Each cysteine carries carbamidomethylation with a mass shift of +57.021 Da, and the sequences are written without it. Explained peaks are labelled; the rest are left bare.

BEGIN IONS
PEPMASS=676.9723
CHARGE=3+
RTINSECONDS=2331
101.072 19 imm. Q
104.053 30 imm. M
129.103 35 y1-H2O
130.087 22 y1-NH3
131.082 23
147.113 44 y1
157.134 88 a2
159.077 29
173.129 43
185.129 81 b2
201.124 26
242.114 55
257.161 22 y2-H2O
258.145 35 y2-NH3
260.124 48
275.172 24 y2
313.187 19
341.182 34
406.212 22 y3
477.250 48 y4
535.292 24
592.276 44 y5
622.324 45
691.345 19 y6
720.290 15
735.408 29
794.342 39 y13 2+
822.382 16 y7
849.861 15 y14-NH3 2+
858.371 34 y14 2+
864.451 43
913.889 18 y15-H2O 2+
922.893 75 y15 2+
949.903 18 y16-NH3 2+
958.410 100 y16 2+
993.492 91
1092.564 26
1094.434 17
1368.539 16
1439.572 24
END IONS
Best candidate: IAEQSERYDDMVDAMQK
Estimated confidence: 99%
Lower-ranked matches: none in contention
Modified residues: none
Elemental formula: C83H133N23O32S2
Mass error: +1.1 ppm
Intensity explained: 58%
Bond coverage: 11 of 16
Observed mass: 2027.895 Da

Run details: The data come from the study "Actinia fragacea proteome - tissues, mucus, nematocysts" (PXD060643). organism=Actinia fragacea. Sample details: extract: SDT buffer protein extract, trypsin digest. The protein sample was treated with trypsin for digestion. Precursors were fragmented using HCD; instrument: Q Exactive HF.